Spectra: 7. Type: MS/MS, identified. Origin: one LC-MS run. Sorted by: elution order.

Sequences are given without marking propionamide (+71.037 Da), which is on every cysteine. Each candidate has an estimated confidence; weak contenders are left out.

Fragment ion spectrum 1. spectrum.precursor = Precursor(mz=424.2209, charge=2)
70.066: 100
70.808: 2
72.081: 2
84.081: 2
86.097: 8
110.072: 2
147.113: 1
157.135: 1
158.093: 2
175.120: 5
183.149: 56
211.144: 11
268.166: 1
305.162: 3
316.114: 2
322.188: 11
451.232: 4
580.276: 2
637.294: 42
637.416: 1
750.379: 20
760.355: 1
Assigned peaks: Imm-P 70.066; Imm-L/I 86.097; y1-NH3 158.093; y1 175.120; a2 183.149; b2 211.144; b3 268.166; y2-NH3 305.162; internal-GEE 316.114; y2 322.188; y3 451.232; y4 580.276; y5 637.294; y6 750.379
Sequence: PLGEEFR (99%)
Monoisotopic mass: 846.4236 Da
Share of listed intensity explained: 96%
Taxon: Bos taurus
Residues whose order the peaks leave open: none

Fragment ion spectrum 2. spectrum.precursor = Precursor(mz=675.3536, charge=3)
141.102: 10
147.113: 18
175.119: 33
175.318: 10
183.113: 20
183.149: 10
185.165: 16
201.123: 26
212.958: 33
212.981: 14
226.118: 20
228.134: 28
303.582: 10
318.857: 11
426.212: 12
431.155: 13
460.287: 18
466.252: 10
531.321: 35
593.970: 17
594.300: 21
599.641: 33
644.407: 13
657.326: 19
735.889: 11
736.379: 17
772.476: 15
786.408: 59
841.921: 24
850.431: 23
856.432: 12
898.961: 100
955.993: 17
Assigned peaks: y1 175.119; internal-PQ 226.118; b2 228.134; y4 460.287; y5 531.321; b6-NH3 594.300; y16(3+) 599.641; y6 644.407; y13(2+) 735.889; y7 772.476; y14(2+) 786.408; y15-NH3(2+) 841.921; y15(2+) 850.431; y16(2+) 898.961; y17(2+) 955.993
Sequence: LNPQTGLIDYDQLALTAR, carrying a sodium ion in place of a proton (+21.982 Da) at an undetermined site (90%)
Taxon: Bos taurus

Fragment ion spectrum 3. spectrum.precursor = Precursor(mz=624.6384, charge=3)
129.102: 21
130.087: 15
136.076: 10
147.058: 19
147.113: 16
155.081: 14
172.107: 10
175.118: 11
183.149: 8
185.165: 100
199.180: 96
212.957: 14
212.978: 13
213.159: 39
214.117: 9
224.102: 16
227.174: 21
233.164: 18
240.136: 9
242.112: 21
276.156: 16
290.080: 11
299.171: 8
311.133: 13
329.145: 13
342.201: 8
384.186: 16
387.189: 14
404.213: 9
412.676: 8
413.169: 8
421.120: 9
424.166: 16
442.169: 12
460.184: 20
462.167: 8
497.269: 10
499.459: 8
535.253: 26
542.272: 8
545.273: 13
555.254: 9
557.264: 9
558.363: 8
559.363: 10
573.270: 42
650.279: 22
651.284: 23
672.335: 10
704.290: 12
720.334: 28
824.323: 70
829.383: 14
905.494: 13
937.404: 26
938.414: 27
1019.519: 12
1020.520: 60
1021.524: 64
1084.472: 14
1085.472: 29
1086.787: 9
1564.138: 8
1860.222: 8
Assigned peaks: y1-H2O 129.102; y1-NH3 130.087; y1 147.113; a2 185.165; b2 213.159; internal-PGS-H2O 224.102; internal-PGS 242.112; y2 276.156; internal-PGSS 329.145; y3-NH3 387.189; y3 404.213; internal-CDM 421.120; internal-PGSSM 460.184; y4 535.253; internal-PGSSML 573.270; y5 650.279; y5 isotope 651.284; b7 672.335; y6 824.323; y7 937.404; y7 isotope 938.414; y8 1084.472; y8 isotope 1085.472
Sequence: VLPGSSMLFLCDMQEK as its M+3 isotope (99%)
Monoisotopic mass: 1867.8882 Da
Share of listed intensity explained: 47%
Taxon: Bos taurus
Residues whose order the peaks leave open: V1-L2, P3-M7

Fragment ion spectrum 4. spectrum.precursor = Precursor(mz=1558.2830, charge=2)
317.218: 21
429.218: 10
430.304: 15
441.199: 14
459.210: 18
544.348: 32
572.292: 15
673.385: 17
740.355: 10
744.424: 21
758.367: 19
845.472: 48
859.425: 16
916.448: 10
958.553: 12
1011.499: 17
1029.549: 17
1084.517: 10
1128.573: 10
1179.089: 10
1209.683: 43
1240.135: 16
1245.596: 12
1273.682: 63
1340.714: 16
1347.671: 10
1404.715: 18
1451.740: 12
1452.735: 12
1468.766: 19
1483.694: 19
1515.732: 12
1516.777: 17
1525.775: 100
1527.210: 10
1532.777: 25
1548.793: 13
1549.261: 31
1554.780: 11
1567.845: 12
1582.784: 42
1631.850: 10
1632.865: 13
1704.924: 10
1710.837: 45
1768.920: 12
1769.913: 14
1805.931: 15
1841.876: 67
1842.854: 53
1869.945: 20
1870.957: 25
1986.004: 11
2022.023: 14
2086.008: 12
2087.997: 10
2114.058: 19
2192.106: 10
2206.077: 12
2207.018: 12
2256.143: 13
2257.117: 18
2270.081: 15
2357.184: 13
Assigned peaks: y3 317.218; internal-PM(+15.99)AI 429.218; y4 430.304; b4-H2O 441.199; b4 459.210; y5 544.348; b5 572.292; y6 673.385; b6-H2O 740.355; y7 744.424; b6 758.367; y8 845.472; b7 859.425; b8 916.448; y9 958.553; b9-H2O 1011.499; y21(2+) 1128.573; y22(2+) 1179.089; y12-CH4SO 1209.683; b11 1245.596; y12 1273.682; y13 1404.715; b13 1483.694; y14-NH3 1515.732; parent-CH4SO(2+) 1525.775; y14 1532.777; parent-H2O(2+) 1548.793; parent-NH3(2+) 1549.261; a14 1554.780; y15-CH4SO 1567.845; b14 1582.784; y15 1631.850; y15 isotope 1632.865; b15 1710.837; y16 1768.920; y16 isotope 1769.913; b16 1841.876; y17 1869.945; y17 isotope 1870.957; y19-CH4SO 2022.023; y19 2086.008; b20-CH4SO 2206.077; y21 2256.143; b20 2270.081; y22 2357.184
Sequence: LEDTLWTGLTDTHVQMPM(+15.99)AITAENLAVK as its M+1 isotope (95%)
Monoisotopic mass: 3113.5413 Da
Share of listed intensity explained: 77%
Taxon: Bos taurus
Residues whose order the peaks leave open: L1-T4, T10-D11, P17-A19, A26-K28

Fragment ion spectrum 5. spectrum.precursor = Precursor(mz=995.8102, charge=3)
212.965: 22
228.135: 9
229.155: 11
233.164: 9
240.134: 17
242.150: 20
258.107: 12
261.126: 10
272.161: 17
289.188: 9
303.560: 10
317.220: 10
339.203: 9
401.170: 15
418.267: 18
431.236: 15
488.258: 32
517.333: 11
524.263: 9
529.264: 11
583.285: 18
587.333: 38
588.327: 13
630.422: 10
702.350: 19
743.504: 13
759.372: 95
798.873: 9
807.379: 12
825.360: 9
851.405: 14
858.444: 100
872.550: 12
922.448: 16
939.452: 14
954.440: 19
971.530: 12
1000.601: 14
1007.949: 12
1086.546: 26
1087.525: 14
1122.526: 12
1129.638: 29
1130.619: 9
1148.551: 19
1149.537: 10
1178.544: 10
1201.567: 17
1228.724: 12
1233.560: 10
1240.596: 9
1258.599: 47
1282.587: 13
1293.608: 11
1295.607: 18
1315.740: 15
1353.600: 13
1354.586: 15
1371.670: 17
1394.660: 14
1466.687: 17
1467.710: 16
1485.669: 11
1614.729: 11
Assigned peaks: internal-LQ 242.150; internal-QE 258.107; internal-IM(+15.99) 261.126; b3 272.161; y4 431.236; y5 488.258; b5 529.264; y6 587.333; y7 702.350; y8 759.372; b15(2+) 807.379; y9 858.444; y10 971.530; y11 1086.546; y12 1201.567; y13-H2O 1240.596; y13 1258.599; b12 1282.587; b13 1353.600; y14 1371.670; b14 1466.687
Sequence: SALQEMGVEAHEAIM(+15.99)IGDDIVGDVGGAQR as its M+1 isotope (99%)
Monoisotopic mass: 2983.4015 Da
Share of listed intensity explained: 49%
Taxon: Bos taurus
Residues whose order the peaks leave open: S1-L3, Q4-E5, M6-E12, G26-R29

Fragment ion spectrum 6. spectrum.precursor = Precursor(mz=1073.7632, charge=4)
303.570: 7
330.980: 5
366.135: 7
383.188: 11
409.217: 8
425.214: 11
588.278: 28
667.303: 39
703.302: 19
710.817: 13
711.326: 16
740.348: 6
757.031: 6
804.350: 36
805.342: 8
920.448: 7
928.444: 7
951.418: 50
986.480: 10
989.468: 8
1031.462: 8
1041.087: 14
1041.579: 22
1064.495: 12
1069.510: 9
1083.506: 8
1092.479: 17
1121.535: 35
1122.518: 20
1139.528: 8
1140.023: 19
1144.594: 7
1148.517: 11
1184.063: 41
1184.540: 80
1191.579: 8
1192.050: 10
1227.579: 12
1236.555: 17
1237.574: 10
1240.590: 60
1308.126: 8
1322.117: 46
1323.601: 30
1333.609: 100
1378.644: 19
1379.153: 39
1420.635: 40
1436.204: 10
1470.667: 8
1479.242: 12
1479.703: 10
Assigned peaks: internal-HSIA 409.217; y3 425.214; y4 588.278; y11(2+) 667.303; y5 703.302; y12(2+) 710.817; y6 804.350; y7 951.418; y8 1064.495; b10-H2O 1092.479; y9 1121.535; b20-H2O(2+) 1139.528; b20-NH3(2+) 1140.023; b20(2+) 1148.517; b21(2+) 1184.063; y10 1236.555; b22(2+) 1240.590; b23(2+) 1322.117; y11 1333.609; b24(2+) 1378.644; b24(2+) isotope 1379.153; y12 1420.635
Sequence: VYYSAGPKDEDQDYIVDHSIAIYLLSPDGLFTDYYSR as its M+3 isotope (90%)
Monoisotopic mass: 4288.0165 Da
Share of listed intensity explained: 64%
Taxon: Bos taurus
Residues whose order the peaks leave open: V1-I20, Y35-R37

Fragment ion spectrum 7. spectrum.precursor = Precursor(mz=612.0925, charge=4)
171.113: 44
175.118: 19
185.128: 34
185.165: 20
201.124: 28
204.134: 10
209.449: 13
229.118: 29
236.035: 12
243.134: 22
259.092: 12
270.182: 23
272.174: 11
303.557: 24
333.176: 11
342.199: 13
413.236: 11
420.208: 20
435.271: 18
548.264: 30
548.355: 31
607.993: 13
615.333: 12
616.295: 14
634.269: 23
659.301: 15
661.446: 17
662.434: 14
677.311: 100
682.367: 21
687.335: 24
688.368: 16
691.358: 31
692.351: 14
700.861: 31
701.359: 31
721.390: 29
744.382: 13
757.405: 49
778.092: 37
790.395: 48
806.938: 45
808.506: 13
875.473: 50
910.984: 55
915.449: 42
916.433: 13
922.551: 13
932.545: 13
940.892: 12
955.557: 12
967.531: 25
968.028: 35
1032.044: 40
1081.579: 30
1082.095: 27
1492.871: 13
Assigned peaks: b2 171.113; y1 175.118; internal-LA 185.128; internal-VE-CO 201.124; internal-VE 229.118; internal-EL 243.134; internal-GIV 270.182; internal-IVE 342.199; internal-VELA 413.236; y3 435.271; y4 548.355; y17(3+) 688.368; y11-NH3(2+) 692.351; y11(2+) 700.861; y11(2+) isotope 701.359; y18(3+) 721.390; y12(2+) 757.405; y20(3+) 778.092; y13(2+) 806.938; y6 808.506; y14(2+) 875.473; y15(2+) 910.984; y7 922.551; b9 932.545; y16(2+) 967.531; y16(2+) isotope 968.028; y17(2+) 1032.044; y18(2+) 1081.579
Sequence: IGIVELAHVLPTEENFLLLFR with a sodium ion in place of a proton (+21.982 Da); the site is not settled (90%)
Taxon: Bos taurus

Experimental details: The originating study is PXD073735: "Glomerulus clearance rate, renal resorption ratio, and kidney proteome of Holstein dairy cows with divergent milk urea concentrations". The sample is from Bos taurus. Recorded for this sample: strain: German Holstein; material: kidney cortex and medulla; medium: total mixed ration, 15% crude protein. The peptides come from proteins digested with trypsin. Instrument | Q Exactive HF.